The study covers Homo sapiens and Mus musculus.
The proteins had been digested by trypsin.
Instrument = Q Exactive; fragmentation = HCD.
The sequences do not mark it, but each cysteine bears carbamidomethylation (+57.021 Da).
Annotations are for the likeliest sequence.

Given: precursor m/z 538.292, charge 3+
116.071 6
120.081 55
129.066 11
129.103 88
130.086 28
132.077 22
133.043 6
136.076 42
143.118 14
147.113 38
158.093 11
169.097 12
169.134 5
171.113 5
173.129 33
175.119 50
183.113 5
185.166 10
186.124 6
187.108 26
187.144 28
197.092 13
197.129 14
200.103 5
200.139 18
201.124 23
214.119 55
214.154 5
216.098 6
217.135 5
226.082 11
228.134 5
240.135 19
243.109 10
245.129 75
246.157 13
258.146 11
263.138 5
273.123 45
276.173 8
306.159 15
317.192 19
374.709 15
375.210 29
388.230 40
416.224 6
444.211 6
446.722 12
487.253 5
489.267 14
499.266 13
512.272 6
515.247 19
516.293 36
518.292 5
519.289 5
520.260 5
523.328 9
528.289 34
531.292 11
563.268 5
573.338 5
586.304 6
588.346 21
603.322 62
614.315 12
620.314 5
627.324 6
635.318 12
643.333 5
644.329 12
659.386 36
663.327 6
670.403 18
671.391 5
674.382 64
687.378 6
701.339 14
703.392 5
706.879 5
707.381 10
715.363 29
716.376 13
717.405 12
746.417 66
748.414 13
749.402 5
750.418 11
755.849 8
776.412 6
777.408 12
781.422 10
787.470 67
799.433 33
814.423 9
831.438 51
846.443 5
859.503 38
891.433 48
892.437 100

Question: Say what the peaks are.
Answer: y1+ (147.113), y4+ (523.328), y5+ (670.403), y6+ (799.433), y12++ (706.879), b2+ (201.124), b5++ (258.146), b6+ (644.329), b7+ (715.363), b8+ (814.423), y1-H2O+ (129.103), y1-NH3+ (130.086), y6-H2O+ (781.422), b2-H2O+ (183.113), a2+ (173.129), imm F (120.081)

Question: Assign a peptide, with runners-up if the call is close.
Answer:
- SLKEGEAVEFTFKK (99%)